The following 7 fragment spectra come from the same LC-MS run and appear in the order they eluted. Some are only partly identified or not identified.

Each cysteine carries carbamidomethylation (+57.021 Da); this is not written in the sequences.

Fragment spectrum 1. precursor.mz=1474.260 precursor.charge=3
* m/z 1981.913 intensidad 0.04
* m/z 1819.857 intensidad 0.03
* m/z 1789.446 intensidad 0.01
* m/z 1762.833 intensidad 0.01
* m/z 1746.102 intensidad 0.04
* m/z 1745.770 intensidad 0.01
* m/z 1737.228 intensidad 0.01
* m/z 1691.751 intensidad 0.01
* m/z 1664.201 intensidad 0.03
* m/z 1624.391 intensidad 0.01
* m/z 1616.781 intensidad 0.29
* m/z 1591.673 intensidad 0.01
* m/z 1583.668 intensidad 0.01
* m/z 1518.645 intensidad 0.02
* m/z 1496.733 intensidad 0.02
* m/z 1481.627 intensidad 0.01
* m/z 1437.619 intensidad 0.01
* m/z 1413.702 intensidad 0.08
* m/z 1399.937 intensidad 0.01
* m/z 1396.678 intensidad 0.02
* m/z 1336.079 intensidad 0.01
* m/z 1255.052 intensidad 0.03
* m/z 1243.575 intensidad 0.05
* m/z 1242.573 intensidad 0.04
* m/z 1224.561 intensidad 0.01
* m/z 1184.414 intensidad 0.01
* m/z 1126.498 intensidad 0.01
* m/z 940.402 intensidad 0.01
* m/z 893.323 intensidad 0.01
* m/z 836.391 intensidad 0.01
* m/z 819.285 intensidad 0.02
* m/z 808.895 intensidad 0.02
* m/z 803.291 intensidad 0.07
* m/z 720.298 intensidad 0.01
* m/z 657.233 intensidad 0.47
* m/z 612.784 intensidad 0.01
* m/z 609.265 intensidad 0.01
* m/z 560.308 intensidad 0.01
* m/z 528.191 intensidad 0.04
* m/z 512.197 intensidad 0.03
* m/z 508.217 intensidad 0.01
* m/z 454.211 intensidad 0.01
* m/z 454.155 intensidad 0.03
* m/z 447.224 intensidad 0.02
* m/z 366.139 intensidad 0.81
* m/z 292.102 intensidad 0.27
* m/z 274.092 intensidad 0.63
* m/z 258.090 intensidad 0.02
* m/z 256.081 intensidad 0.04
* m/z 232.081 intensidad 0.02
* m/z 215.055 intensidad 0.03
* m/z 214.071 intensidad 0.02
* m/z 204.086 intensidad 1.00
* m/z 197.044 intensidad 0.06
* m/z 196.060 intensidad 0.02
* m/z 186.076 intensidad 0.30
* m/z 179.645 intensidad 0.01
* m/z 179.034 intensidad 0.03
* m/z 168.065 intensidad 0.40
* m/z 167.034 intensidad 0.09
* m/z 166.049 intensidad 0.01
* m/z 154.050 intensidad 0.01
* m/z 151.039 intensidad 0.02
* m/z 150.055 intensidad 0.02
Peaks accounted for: 508.22 -> y4 | 609.27 -> y5 | 836.39 -> y7 | 720.30 -> y6-NH3 | 447.22 -> b4-H2O | 560.31 -> b5-H2O | 168.07 -> oxonium HexNAc-2H2O | 186.08 -> oxonium HexNAc-H2O | 204.09 -> oxonium HexNAc | 274.09 -> oxonium NeuAc-H2O | 292.10 -> oxonium NeuAc | 366.14 -> oxonium HexHexNAc | 512.20 -> oxonium HexHexNAcFuc | 528.19 -> oxonium Hex2HexNAc | 657.23 -> oxonium HexHexNAcNeuAc | 808.90 -> Y1 2+ | 1413.70 -> Y0 | 1616.78 -> Y1 | 1762.83 -> Y1+Fuc | 1819.86 -> Y2 | 1981.91 -> Y3
Peptide call: ITYSIVQTN[Glycan:HexNAc5Hex6Fuc1NeuAc3]CSK (confidence 90%)
Modifications: an N-glycan of composition HexNAc5Hex6Fuc1NeuAc3 on N9
Bonds covered: 3 of 11
Residues whose order the peaks leave open: I1-I5, V6-Q7, N9-K12

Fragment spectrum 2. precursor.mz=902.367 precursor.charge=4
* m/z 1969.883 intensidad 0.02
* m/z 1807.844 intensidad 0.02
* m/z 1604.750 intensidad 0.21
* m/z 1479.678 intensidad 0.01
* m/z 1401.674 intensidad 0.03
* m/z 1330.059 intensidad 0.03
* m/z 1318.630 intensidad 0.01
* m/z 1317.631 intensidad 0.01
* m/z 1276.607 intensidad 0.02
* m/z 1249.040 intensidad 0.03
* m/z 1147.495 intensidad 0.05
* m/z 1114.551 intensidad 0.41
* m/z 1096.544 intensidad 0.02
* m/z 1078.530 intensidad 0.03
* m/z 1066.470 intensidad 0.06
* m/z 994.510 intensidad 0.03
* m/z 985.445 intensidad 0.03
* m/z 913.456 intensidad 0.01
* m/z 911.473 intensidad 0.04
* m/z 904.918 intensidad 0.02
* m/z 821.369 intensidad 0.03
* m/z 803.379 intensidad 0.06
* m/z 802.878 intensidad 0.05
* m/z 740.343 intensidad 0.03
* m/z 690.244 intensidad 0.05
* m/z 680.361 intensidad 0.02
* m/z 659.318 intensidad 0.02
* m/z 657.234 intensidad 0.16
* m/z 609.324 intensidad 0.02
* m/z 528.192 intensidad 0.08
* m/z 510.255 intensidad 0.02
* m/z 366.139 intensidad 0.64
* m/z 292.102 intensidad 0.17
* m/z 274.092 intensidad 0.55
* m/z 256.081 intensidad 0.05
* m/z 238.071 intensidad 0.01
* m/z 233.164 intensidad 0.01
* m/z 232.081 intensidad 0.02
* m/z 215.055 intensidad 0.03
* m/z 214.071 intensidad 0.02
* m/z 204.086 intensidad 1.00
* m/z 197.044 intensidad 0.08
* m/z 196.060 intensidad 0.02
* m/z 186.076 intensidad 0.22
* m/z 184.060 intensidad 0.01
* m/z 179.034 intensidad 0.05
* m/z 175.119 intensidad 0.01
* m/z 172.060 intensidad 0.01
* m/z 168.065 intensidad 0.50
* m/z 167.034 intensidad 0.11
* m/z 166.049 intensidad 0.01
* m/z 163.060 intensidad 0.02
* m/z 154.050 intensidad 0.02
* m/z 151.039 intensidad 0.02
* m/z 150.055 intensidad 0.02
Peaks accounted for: 510.26 -> y4 | 609.32 -> y5 | 680.36 -> y6 | 233.16 -> a2 | 168.07 -> oxonium HexNAc-2H2O | 186.08 -> oxonium HexNAc-H2O | 204.09 -> oxonium HexNAc | 274.09 -> oxonium NeuAc-H2O | 292.10 -> oxonium NeuAc | 366.14 -> oxonium HexHexNAc | 528.19 -> oxonium Hex2HexNAc | 657.23 -> oxonium HexHexNAcNeuAc | 802.88 -> Y1 2+ | 985.45 -> Y3 2+ | 1066.47 -> Y4 2+ | 1147.50 -> Y5 2+ | 1401.67 -> Y0 | 1604.75 -> Y1 | 1807.84 -> Y2 | 1969.88 -> Y3 | 803.38 -> Y1 2+ isotope
Peptide call: FLN[Glycan:HexNAc4Hex5NeuAc2]DTMAVYEAK (confidence 90%)
Modifications: an N-glycan of composition HexNAc4Hex5NeuAc2 on N3
Bonds covered: 3 of 11
Residues whose order the peaks leave open: F1-M6, Y9-K12

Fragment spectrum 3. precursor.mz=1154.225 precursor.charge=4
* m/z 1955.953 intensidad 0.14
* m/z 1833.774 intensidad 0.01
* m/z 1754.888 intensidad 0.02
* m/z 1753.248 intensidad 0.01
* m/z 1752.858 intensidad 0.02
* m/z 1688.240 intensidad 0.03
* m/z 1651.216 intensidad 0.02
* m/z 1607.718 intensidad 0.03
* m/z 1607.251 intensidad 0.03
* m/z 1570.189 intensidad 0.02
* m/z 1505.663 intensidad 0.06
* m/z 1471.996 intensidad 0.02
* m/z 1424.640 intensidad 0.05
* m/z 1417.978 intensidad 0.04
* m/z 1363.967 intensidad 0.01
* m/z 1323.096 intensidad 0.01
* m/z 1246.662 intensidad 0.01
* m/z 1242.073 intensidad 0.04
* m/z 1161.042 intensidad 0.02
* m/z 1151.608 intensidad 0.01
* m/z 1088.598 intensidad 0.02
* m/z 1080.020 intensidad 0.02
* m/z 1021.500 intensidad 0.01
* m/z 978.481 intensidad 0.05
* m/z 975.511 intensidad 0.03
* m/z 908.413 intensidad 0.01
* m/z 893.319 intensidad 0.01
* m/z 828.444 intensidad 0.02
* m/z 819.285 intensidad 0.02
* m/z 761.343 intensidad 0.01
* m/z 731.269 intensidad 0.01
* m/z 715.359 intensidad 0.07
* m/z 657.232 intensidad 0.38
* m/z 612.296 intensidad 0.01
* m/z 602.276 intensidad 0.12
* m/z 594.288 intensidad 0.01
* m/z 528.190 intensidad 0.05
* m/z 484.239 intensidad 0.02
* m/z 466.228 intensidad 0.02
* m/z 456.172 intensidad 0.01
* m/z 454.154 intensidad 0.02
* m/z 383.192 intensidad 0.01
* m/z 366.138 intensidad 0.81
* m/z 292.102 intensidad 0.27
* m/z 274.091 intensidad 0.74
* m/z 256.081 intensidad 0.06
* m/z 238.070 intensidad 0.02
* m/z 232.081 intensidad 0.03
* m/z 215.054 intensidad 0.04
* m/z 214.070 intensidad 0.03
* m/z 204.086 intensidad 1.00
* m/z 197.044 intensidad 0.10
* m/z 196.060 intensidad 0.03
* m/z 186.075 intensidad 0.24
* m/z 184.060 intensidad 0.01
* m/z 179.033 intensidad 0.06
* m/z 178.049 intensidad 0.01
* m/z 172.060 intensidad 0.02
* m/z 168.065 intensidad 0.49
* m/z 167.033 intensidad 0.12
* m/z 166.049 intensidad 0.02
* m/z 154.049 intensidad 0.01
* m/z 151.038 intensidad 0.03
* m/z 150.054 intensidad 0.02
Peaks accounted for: 602.28 -> y5 | 715.36 -> y6 | 828.44 -> y7 | 975.51 -> y8 | 1088.60 -> y9 | 1246.66 -> y11 | 1151.61 -> b11 | 761.34 -> b8-NH3 | 908.41 -> b9-NH3 | 1021.50 -> b10-NH3 | 168.07 -> oxonium HexNAc-2H2O | 186.08 -> oxonium HexNAc-H2O | 204.09 -> oxonium HexNAc | 274.09 -> oxonium NeuAc-H2O | 292.10 -> oxonium NeuAc | 366.14 -> oxonium HexHexNAc | 528.19 -> oxonium Hex2HexNAc | 657.23 -> oxonium HexHexNAcNeuAc | 978.48 -> Y1 2+ | 1080.02 -> Y2 2+ | 1161.04 -> Y3 2+ | 1242.07 -> Y4 2+ | 1323.10 -> Y5 2+ | 1955.95 -> Y1 | 456.17 -> int. PDQD
Peptide call: YTGN[Glycan:HexNAc5Hex6NeuAc3]ASALFILPDQDK (confidence 90%)
Modifications: an N-glycan of composition HexNAc5Hex6NeuAc3 on N4
Bonds covered: 6 of 15
Residues whose order the peaks leave open: Y1-A5, S6-A7, P12-K16

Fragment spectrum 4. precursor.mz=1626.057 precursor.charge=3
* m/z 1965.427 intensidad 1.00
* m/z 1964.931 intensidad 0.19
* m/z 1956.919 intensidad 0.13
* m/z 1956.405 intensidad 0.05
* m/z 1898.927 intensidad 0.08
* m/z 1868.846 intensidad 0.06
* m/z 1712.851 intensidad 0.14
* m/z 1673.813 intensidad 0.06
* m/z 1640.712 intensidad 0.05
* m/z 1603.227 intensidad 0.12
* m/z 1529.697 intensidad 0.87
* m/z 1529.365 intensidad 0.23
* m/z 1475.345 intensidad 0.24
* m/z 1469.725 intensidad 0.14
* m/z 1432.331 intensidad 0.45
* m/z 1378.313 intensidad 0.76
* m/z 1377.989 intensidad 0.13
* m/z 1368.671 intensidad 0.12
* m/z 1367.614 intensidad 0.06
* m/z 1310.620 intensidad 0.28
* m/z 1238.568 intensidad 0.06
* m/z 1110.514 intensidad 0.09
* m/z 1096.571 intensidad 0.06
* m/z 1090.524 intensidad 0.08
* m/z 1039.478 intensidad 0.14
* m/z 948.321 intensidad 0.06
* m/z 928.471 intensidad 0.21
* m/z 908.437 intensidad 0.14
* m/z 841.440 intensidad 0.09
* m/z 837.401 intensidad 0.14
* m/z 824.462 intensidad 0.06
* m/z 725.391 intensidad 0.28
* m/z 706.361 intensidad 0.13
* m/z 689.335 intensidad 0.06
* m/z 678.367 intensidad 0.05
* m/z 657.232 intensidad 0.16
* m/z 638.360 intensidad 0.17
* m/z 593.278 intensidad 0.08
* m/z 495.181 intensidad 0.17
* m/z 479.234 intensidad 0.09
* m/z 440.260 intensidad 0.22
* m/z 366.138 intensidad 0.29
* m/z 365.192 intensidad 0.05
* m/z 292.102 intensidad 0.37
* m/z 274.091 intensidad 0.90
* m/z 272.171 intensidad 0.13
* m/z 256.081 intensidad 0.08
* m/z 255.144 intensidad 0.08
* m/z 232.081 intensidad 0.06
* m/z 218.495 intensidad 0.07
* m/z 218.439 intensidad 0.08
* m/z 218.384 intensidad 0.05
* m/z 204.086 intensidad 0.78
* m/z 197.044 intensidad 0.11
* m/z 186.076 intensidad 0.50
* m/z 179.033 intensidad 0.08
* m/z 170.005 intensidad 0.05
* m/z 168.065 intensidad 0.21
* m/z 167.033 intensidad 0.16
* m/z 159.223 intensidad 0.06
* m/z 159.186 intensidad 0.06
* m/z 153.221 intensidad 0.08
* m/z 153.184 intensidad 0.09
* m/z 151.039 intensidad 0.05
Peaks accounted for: 272.17 -> y2 | 440.26 -> y4 | 638.36 -> y6 | 725.39 -> y7 | 824.46 -> y8 | 1096.57 -> y11 | 1368.67 -> y14 | 1469.73 -> y15 | 1712.85 -> y18 | 1898.93 -> y19 | 365.19 -> b4 | 479.23 -> b5 | 593.28 -> b6 | 706.36 -> b7 | 837.40 -> b8 | 908.44 -> b9 | 1039.48 -> b10 | 1110.51 -> b11 | 1238.57 -> b12 | 1367.61 -> b13 | 1640.71 -> b16 | 255.14 -> y2-NH3 | 1603.23 -> y31-H2O 2+ | 689.34 -> b7-NH3 | 1868.85 -> b37-H2O 2+ | 678.37 -> a7 | 168.07 -> oxonium HexNAc-2H2O | 186.08 -> oxonium HexNAc-H2O | 204.09 -> oxonium HexNAc | 274.09 -> oxonium NeuAc-H2O | 292.10 -> oxonium NeuAc | 366.14 -> oxonium HexHexNAc | 657.23 -> oxonium HexHexNAcNeuAc | 1964.93 -> Y0 2+
Peptide call: GVAHNNLMAMAQETGDNLYWGSVTGSQSNAVSPTPAPR, carrying O-linked sugar of composition HexNAc1Hex1NeuAc2 (+947.323 Da) at an undetermined site (confidence 90%)

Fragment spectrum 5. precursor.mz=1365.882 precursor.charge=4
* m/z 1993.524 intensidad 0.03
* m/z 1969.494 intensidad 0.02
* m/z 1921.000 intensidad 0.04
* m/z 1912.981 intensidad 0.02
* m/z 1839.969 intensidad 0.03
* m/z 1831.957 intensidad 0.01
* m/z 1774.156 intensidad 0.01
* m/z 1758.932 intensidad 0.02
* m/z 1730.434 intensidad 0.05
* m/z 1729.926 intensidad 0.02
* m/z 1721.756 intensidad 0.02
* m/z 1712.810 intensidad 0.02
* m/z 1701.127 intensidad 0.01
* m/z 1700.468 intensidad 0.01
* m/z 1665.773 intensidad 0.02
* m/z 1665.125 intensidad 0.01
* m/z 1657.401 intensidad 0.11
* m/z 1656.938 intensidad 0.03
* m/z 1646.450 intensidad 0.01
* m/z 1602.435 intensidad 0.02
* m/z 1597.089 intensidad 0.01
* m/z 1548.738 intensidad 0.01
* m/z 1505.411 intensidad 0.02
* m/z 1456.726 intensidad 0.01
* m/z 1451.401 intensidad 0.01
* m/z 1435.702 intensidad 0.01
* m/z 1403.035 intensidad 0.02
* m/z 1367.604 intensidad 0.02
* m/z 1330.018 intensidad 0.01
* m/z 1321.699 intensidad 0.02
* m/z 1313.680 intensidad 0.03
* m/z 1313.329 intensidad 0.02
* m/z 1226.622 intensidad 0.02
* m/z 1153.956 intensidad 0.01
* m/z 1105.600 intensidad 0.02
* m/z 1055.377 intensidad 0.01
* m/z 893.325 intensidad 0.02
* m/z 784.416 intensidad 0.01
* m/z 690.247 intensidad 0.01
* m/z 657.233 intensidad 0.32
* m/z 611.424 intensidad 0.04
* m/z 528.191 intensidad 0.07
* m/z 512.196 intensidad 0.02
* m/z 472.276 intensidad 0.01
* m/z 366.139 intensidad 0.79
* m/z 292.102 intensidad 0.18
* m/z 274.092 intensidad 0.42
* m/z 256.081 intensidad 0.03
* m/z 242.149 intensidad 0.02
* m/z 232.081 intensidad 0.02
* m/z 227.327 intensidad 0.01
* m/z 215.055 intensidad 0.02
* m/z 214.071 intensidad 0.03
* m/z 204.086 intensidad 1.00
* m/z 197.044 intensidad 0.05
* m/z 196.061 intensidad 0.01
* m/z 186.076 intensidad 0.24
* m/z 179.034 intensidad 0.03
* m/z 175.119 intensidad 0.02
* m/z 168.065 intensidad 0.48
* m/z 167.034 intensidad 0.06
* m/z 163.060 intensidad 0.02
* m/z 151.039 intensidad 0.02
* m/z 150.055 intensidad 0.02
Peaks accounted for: none
Peptide call: unknown

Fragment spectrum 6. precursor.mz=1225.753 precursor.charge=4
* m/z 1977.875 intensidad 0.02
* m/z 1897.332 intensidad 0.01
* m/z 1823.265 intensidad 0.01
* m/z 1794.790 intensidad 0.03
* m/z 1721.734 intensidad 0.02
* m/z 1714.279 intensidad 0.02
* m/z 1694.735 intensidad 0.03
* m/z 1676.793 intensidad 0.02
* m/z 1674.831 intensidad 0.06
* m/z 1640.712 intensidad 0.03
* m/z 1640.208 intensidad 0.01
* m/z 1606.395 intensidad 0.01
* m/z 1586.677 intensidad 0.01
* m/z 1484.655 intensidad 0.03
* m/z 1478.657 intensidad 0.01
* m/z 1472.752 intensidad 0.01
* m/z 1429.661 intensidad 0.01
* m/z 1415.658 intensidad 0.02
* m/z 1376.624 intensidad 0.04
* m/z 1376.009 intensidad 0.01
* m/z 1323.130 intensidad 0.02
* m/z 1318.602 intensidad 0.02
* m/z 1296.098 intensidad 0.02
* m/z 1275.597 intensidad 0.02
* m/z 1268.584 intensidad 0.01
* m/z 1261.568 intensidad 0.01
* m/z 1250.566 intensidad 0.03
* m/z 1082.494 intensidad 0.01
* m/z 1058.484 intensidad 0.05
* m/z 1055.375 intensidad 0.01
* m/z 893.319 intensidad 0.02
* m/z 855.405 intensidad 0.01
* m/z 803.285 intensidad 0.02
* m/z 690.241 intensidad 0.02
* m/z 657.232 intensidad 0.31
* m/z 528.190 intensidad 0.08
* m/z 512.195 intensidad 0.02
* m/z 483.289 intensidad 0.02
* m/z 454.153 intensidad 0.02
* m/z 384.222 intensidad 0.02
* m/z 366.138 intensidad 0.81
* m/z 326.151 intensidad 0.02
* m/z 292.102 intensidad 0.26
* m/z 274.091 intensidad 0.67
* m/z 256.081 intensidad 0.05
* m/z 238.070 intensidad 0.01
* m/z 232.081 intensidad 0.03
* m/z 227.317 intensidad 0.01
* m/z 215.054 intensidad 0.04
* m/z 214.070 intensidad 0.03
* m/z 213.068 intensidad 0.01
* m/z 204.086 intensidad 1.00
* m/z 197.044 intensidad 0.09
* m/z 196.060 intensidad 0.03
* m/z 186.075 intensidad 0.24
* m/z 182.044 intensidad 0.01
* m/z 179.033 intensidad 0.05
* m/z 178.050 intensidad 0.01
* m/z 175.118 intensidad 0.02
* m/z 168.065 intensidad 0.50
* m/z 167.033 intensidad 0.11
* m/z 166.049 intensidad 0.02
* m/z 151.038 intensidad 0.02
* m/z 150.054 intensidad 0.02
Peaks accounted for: 175.12 -> y1 | 855.41 -> y7 | 384.22 -> b4 | 483.29 -> b5 | 1082.49 -> b10 | 1268.58 -> b11 | 1694.74 -> b15 | 1250.57 -> b11-H2O | 168.07 -> oxonium HexNAc-2H2O | 186.08 -> oxonium HexNAc-H2O | 204.09 -> oxonium HexNAc | 274.09 -> oxonium NeuAc-H2O | 292.10 -> oxonium NeuAc | 366.14 -> oxonium HexHexNAc | 512.20 -> oxonium HexHexNAcFuc | 528.19 -> oxonium Hex2HexNAc | 657.23 -> oxonium HexHexNAcNeuAc | 1376.62 -> Y1 2+ | 1640.21 -> Y4 2+ | 1640.71 -> Y4 2+ isotope
Peptide call: ALQAVYSMMSWPDDVPPEGWN[Glycan:HexNAc4Hex5Fuc1NeuAc2]R (confidence 90%)
Modifications: an N-glycan of composition HexNAc4Hex5Fuc1NeuAc2 on N21
Bonds covered: 6 of 21
Residues whose order the peaks leave open: A1-A4, Y6-S10, P12-V15, P16-N21

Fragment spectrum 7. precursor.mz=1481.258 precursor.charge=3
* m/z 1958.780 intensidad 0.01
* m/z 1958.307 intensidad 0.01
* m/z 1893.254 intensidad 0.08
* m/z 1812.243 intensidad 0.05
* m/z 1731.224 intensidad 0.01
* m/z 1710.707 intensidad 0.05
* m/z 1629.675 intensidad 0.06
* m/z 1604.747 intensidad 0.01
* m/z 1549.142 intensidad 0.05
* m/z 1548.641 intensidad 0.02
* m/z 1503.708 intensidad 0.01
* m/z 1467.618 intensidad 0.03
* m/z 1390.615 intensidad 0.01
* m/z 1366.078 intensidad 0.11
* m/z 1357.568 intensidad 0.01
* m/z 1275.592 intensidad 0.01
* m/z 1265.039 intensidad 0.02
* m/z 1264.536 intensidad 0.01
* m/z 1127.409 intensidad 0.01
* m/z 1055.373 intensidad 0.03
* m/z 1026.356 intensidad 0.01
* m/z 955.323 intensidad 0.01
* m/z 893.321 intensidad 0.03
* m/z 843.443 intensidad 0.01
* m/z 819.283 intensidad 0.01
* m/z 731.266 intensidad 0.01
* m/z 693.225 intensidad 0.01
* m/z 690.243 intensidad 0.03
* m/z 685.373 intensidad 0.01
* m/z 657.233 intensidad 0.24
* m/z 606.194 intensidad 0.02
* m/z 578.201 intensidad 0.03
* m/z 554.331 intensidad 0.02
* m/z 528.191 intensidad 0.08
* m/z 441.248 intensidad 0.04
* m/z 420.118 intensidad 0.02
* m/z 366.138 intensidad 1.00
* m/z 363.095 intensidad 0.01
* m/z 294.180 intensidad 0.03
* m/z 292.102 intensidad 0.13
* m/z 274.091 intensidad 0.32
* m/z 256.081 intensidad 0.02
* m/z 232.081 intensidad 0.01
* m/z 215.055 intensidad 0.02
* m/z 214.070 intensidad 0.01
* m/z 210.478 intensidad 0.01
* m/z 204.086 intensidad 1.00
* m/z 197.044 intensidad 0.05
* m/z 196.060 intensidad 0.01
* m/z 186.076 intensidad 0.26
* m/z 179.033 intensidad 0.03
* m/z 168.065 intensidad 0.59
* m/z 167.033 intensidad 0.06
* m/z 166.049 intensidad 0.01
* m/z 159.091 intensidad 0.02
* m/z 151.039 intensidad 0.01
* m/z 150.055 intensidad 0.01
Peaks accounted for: 294.18 -> y2 | 441.25 -> y3 | 554.33 -> y4 | 685.37 -> y5 | 843.44 -> y7 | 363.10 -> b3 | 420.12 -> b4 | 606.19 -> b5 | 693.23 -> b6 | 955.32 -> b8 | 1026.36 -> b9 | 1127.41 -> b10 | 578.20 -> a5 | 168.07 -> oxonium HexNAc-2H2O | 186.08 -> oxonium HexNAc-H2O | 204.09 -> oxonium HexNAc | 274.09 -> oxonium NeuAc-H2O | 292.10 -> oxonium NeuAc | 366.14 -> oxonium HexHexNAc | 528.19 -> oxonium Hex2HexNAc | 657.23 -> oxonium HexHexNAcNeuAc | 1264.54 -> Y0 2+ | 1366.08 -> Y1 2+ | 1467.62 -> Y2 2+ | 1548.64 -> Y3 2+ | 1629.68 -> Y4 2+ | 1710.71 -> Y5 2+ | 159.09 -> immonium W | 1265.04 -> Y0 2+ isotope | 1549.14 -> Y3 2+ isotope
Peptide call: CSDGWSFDATTLDDN[Glycan:HexNAc4Hex5NeuAc1]GTMLFFK (confidence 90%)
Modifications: an N-glycan of composition HexNAc4Hex5NeuAc1 on N15
Bonds covered: 12 of 21
Residues whose order the peaks leave open: C1-D3, F7-D8, T11-N15, G16-T17, F21-K22

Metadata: Tissue samples come in paired C and N pieces from nine donors (G2–G10), possibly cancer and adjacent normal tissue. Plasma and RB samples were processed in triplicate with additional pretreatment variants (SMSC, RPR). Recorded for this sample: material: plasma. The sample was digested using trypsin. Note that fragmentation was by HCD.